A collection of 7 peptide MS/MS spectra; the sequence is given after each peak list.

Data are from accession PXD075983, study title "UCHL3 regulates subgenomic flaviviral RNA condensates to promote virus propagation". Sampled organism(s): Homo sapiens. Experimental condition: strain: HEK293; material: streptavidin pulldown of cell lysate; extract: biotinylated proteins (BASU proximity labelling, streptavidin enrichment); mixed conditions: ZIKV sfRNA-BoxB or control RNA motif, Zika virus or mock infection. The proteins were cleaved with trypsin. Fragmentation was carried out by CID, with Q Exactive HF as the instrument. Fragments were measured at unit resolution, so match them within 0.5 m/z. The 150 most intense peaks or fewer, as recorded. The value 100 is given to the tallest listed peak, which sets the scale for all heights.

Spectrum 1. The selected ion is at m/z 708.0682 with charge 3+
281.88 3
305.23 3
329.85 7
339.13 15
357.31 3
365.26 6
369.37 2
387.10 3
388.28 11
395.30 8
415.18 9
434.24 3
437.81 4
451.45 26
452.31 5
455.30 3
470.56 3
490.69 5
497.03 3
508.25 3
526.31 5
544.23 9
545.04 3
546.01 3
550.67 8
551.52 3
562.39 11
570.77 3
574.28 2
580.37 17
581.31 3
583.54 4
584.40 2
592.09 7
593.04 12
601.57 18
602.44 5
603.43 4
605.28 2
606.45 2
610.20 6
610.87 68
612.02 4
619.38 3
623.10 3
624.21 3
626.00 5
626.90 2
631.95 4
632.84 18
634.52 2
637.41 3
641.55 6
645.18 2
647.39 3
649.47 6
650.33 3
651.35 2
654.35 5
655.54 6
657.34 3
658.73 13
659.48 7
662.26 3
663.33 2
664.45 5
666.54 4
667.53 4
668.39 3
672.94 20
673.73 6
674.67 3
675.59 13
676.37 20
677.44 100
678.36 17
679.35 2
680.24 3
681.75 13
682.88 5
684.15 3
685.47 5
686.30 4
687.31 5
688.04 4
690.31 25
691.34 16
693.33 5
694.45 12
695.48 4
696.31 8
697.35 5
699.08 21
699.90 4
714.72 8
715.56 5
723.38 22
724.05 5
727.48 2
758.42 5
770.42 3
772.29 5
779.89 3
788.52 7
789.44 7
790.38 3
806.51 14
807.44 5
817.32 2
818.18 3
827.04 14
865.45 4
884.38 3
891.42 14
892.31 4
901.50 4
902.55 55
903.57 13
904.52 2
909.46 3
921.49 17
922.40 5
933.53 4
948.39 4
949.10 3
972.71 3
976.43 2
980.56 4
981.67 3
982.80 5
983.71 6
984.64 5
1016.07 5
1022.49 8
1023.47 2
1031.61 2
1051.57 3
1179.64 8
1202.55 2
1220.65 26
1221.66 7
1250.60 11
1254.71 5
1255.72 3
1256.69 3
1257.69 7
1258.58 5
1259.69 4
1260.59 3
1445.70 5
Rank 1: ILNEK[TMTpro]PTTDEPEK[TMTpro]
Confidence: 0.99
Other contenders: none close
Modifications: a TMTpro tag on K5 and a TMTpro tag on K13 | Matched intensity: 44% | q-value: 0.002 | Precursor neutral mass: 2121.183 Da
Fragment assignments:
y(1) 451.45
b(7)^2 550.67
y(7)^2 or y(2)-H2O 562.39
y(2) 580.37
y(2) isotope 581.31
b(8)^2 601.57
y(8)^2 610.87
y(11)^3 632.84
b(9)^2 658.73
y(3) 677.44
y(3) isotope 678.36
b(10)^2 723.38
y(4)-H2O 788.52
y(4) 806.51
y(4) isotope 807.44
y(9)^2 827.04
y(10)^2 891.42
b(5) 902.55
b(5) isotope 903.57
y(5) 921.49
y(5) isotope 922.40
y(6) 1022.49
y(6) isotope 1023.47
y(8) 1220.65
y(8) isotope 1221.66

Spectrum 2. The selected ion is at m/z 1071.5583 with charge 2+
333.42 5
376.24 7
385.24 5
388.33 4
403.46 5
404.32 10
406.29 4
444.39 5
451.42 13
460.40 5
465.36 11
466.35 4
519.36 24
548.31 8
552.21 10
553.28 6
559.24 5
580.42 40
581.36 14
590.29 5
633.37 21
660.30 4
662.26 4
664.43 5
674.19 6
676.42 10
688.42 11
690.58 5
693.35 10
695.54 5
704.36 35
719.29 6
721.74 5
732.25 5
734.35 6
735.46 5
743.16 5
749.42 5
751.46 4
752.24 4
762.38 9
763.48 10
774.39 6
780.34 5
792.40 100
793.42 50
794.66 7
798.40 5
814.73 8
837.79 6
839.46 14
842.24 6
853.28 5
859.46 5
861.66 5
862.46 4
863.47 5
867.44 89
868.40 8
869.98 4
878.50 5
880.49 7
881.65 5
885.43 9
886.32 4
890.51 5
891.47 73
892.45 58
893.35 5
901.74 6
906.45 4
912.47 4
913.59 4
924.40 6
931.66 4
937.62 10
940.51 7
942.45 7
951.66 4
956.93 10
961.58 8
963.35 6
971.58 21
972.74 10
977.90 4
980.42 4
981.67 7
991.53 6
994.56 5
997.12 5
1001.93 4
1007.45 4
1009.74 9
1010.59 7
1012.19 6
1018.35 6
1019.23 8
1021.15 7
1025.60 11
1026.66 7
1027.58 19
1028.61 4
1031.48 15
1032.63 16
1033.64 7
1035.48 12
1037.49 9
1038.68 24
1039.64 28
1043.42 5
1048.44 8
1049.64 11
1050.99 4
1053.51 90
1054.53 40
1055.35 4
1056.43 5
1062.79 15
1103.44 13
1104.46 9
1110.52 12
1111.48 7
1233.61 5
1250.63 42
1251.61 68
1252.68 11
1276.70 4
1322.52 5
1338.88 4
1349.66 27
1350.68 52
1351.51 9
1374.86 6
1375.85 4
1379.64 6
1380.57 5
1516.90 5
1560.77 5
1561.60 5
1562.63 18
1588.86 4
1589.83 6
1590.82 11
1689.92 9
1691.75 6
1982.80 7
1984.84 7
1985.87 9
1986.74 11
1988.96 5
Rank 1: [TMTpro]-C[Carbamidomethyl]SPLEPDFVPDEK[TMTpro] as its M+1 isotope
Confidence: 0.99
Other contenders: none close
Modifications: a TMTpro tag on the N-terminus, carbamidomethylation on C1 and a TMTpro tag on K13 | Matched intensity: 26% | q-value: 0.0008 | Precursor neutral mass: 2141.102 Da (M+1 peak)
Fragment assignments:
y(1) 451.42
b(1) 465.36
b(1) isotope 466.35
b(2) 552.21
y(2) 580.42
y(2) isotope 581.36
a(4) 734.35
b(4) 762.38
y(4)-H2O 774.39
y(4) 792.40
y(4) isotope 793.42
a(5) 863.47
y(5) or b(5) 891.47
y(6) 1038.68
b(7) 1103.44
b(7) isotope 1104.46
y(8) 1250.63
b(9) 1349.66
y(9) 1379.64
y(9) isotope 1380.57
y(11) 1589.83

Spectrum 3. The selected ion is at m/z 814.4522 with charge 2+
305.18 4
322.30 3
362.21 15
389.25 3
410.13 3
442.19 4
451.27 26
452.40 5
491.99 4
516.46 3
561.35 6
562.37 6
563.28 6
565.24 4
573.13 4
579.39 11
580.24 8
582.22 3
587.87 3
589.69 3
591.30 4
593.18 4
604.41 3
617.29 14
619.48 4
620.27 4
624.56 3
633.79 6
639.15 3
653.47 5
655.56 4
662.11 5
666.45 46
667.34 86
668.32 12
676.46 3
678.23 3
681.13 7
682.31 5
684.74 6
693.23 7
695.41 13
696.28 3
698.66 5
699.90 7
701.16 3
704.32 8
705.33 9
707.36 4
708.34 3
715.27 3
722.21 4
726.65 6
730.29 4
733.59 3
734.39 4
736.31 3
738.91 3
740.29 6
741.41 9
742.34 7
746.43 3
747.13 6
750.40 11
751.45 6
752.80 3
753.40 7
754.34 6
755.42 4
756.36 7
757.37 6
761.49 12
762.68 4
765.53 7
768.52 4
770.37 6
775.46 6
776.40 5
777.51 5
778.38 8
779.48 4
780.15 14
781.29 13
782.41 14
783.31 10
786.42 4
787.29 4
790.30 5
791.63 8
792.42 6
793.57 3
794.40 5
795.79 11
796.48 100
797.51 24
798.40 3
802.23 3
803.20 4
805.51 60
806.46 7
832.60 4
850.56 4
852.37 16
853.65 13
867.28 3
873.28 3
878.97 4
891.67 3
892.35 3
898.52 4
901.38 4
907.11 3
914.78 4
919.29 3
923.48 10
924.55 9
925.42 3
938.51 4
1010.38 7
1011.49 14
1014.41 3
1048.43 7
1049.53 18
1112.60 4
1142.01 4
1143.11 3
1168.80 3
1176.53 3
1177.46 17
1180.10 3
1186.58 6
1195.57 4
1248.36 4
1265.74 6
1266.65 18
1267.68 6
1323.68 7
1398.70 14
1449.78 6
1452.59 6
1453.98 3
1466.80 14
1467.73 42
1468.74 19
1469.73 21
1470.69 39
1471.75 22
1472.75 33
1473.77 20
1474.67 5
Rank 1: [TMTpro]-GPGTSAGSEQK[TMTpro] as its M+1 isotope
Confidence: 0.85
Other contenders: none close
Modifications: a TMTpro tag on the N-terminus and a TMTpro tag on K11 | Matched intensity: 9% | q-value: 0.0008 | Precursor neutral mass: 1626.890 Da (M+1 peak)
Fragment assignments:
b(1) 362.21
y(1) 451.27
y(1) isotope 452.40
y(2) 579.39
b(4) 617.29
b(5) 704.32
b(6) 775.46
y(5) 852.37
b(8)-H2O 901.38
y(6) 923.48
b(9) 1048.43
b(10) 1176.53

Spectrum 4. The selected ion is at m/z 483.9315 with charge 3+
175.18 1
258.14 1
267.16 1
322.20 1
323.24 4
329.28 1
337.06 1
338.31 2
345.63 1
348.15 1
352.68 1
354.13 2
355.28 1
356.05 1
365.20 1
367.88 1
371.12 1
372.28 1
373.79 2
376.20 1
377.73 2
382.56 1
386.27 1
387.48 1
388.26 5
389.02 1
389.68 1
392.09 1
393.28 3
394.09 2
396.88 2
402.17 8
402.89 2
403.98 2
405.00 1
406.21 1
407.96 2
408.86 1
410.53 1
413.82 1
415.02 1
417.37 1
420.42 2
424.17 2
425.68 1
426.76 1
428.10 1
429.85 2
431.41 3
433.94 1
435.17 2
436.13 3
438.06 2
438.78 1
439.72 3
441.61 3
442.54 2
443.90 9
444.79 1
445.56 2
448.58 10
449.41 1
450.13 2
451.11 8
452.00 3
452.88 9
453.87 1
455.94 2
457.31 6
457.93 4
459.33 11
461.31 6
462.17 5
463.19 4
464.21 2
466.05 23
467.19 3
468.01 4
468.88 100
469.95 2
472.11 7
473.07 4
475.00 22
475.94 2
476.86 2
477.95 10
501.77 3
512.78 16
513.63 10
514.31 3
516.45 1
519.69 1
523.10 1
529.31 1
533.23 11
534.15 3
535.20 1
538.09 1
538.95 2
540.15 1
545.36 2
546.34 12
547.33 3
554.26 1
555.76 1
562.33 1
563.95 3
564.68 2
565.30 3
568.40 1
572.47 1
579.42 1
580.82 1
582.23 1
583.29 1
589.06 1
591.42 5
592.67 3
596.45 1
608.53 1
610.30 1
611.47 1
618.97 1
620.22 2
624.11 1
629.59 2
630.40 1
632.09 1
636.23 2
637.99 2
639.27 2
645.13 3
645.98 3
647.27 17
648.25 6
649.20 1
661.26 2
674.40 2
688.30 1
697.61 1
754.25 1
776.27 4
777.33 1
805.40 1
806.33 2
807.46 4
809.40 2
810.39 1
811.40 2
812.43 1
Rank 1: LK[TMTpro]QENPNM[Oxidation]R
Confidence: 0.98
Other contenders: none close
Modifications: a TMTpro tag on K2 and oxidation on M8 | Matched intensity: 19% | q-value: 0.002 | Precursor neutral mass: 1448.773 Da
Fragment assignments:
y(3) 436.13
y(7)-H2O^2 443.90
y(7)^2 452.88
b(5)^2 459.33
prec-H2O^3 477.95
y(4) 533.23
y(4) isotope 534.15
b(2) 546.34
b(2) isotope 547.33
y(5) 647.27
y(5) isotope 648.25
b(3) 674.40
y(6) 776.27
y(6) isotope 777.33

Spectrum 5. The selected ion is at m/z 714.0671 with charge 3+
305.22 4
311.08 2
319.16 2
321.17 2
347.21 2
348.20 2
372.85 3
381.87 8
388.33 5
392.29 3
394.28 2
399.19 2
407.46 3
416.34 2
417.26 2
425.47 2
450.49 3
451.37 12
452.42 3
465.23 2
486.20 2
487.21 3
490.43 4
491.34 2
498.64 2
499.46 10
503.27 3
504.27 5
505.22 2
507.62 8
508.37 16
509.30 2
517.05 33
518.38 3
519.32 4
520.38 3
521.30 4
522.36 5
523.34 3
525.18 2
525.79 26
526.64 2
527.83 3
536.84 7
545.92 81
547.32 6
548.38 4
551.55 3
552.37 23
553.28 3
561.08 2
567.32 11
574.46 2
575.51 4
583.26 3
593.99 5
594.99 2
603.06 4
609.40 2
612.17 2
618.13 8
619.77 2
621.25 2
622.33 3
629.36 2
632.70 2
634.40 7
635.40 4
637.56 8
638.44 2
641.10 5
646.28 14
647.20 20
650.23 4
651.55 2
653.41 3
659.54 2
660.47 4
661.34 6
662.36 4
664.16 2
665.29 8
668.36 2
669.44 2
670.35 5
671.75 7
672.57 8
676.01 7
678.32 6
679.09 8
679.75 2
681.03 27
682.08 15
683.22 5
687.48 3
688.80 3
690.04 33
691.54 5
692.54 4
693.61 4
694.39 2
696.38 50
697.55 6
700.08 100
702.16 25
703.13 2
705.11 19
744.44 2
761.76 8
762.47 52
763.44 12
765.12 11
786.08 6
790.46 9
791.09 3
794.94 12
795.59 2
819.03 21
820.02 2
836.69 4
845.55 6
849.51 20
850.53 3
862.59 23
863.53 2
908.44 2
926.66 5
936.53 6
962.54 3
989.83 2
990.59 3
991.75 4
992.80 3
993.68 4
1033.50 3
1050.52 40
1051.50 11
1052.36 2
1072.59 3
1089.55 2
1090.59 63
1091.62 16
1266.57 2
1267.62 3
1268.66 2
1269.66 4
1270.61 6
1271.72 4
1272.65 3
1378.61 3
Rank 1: NSSQSGGK[TMTpro]PGSSPITK[TMTpro]
Confidence: 0.99
Other contenders: none close
Modifications: a TMTpro tag on K8 and a TMTpro tag on K16 | Matched intensity: 50% | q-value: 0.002 | Precursor neutral mass: 2139.179 Da
Fragment assignments:
y(4)^2 381.87
y(1) 451.37
y(1) isotope 452.42
b(5) 504.27
b(5) isotope 505.22
y(9)^3 508.37
b(8)-H2O^2 517.05
b(8)^2 525.79
y(8)^2 545.92
y(2) 552.37
y(2) isotope 553.28
b(11)-H2O^2 637.56
b(11)^2 646.28
y(14)^3 647.20
b(12)-H2O^2 681.03
b(12)^2 690.04
y(4)-H2O 744.44
y(9)^2 761.76
y(4) 762.47
y(4) isotope 763.44
y(10)^2 790.46
b(14)^2 794.94
y(11)^2 819.03
y(5) 849.51
y(5) isotope 850.53
y(12)^2 862.59
y(6) 936.53
b(8) 1050.52
b(8) isotope 1051.50
y(8) 1090.59
y(8) isotope 1091.62
b(12) 1378.61

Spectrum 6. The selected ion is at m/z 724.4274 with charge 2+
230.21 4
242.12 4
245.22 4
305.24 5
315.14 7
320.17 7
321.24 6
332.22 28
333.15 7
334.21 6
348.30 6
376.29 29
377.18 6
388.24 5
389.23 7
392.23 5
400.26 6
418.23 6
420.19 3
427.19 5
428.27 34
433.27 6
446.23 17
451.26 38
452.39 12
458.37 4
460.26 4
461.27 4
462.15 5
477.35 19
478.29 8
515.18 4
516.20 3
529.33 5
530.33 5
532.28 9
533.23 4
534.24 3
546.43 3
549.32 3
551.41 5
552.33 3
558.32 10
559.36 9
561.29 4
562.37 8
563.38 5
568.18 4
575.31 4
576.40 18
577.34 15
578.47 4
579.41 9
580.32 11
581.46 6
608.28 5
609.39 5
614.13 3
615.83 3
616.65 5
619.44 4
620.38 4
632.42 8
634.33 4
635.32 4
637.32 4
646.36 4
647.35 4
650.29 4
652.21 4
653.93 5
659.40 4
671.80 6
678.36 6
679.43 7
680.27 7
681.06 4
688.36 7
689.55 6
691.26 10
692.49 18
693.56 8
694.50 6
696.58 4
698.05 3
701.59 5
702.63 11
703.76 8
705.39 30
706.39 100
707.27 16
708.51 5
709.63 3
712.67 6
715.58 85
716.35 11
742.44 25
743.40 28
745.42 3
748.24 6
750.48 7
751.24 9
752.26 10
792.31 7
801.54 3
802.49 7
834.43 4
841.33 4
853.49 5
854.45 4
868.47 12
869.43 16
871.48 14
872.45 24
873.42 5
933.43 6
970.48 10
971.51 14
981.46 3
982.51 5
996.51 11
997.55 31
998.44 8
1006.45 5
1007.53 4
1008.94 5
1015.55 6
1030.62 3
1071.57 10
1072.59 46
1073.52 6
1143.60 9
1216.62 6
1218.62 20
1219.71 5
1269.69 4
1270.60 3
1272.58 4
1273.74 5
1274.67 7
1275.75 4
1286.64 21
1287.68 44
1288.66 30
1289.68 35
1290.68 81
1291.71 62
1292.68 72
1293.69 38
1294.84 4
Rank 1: [TMTpro]-ATVEYQK[TMTpro] as its M+1 isotope
Confidence: 0.99
Other contenders: none close
Modifications: a TMTpro tag on the N-terminus and a TMTpro tag on K7 | Matched intensity: 16% | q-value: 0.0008 | Precursor neutral mass: 1446.840 Da (M+1 peak)
Fragment assignments:
a(1) 348.30
b(1) 376.29
b(1) isotope 377.18
y(1) 451.26
y(1) isotope 452.39
b(2) 477.35
b(2) isotope 478.29
b(3)-H2O 558.32
y(2)-NH3 562.37
b(3) 576.40
y(2) 579.41
b(4) 705.39
y(3) 742.44
y(4)-H2O 853.49
b(5) 868.47
y(4) 871.48
y(5) 970.48
b(6) 996.51
y(6) 1071.57

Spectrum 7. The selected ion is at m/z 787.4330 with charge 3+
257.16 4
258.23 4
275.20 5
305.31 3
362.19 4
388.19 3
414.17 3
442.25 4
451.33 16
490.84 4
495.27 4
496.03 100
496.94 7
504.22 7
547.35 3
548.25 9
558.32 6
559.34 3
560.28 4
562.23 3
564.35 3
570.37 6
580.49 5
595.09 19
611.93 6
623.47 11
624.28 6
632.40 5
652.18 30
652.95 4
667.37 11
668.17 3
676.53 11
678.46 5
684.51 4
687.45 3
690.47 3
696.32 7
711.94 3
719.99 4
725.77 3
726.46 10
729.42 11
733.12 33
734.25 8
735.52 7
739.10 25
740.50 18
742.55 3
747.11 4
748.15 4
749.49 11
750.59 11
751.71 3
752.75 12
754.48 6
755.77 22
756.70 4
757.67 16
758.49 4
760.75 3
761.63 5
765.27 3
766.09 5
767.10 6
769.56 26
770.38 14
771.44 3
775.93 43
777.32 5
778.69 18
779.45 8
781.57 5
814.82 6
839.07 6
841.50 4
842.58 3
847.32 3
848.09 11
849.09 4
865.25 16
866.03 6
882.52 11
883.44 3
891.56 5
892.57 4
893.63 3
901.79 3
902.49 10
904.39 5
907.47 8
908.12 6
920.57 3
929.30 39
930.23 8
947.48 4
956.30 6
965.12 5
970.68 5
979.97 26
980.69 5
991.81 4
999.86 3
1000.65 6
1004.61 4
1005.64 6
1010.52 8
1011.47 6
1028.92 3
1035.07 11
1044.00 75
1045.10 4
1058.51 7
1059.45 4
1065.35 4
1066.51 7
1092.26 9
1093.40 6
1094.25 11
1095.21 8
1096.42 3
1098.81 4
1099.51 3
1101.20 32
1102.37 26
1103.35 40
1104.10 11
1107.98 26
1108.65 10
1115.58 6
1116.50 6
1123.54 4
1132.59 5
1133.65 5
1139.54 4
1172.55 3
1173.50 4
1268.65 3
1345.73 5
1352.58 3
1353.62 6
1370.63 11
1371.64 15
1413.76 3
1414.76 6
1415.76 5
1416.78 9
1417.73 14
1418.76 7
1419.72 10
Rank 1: [TMTpro]-GPVK[TMTpro]PTGGPGGGGTQTQQQ
Confidence: 0.99
Other contenders: none close
Modifications: a TMTpro tag on the N-terminus and a TMTpro tag on K4 | Matched intensity: 34% | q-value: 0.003 | Precursor neutral mass: 2359.277 Da | Specificity: one end was not made by the enzyme
Fragment assignments:
y(2) 275.20
b(1) 362.19
b(4)^2 496.03
y(4) 504.22
b(3) 558.32
b(6)^2 595.09
b(7)^2 623.47
y(5) 632.40
b(8)^2 652.18
b(10)^2 729.42
y(6) 733.12
y(6) isotope 734.25
b(11)^2 757.67
y(8) 847.32
b(14)^2 865.25
y(9) 904.39
b(15)^2 929.30
b(16)^2 979.97
b(17)^2 1044.00
y(11) 1058.51
y(11) isotope 1059.45
b(18)^2 1107.98
y(12) 1115.58
y(13) 1172.55
y(15) 1370.63